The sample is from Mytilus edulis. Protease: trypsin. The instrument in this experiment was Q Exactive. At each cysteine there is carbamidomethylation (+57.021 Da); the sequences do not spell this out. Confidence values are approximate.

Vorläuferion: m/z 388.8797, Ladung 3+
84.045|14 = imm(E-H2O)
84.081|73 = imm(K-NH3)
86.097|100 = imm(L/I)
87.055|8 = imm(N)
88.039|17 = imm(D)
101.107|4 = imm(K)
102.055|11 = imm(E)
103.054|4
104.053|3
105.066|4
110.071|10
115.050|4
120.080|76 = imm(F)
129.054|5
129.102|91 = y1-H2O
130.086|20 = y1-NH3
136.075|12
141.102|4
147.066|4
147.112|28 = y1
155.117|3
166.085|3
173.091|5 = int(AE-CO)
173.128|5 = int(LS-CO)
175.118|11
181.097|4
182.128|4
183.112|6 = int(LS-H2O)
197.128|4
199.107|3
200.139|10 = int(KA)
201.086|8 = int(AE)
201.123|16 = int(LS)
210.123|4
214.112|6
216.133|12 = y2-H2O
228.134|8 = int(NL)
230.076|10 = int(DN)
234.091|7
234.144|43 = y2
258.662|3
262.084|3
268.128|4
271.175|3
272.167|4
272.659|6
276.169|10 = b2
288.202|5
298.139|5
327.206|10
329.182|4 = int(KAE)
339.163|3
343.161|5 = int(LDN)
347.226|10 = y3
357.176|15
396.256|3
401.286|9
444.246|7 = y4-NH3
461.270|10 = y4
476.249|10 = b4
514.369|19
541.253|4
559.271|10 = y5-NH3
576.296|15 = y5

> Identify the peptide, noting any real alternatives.
FKAELDNLSK [0.99]

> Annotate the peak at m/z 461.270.
m/z 461.270: y4, the last 4 residues (NLSK), charge 1+.

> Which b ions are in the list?
b2 and b4.

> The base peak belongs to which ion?
It is imm(L/I) at m/z 86.097: the immonium ion of leucine or isoleucine.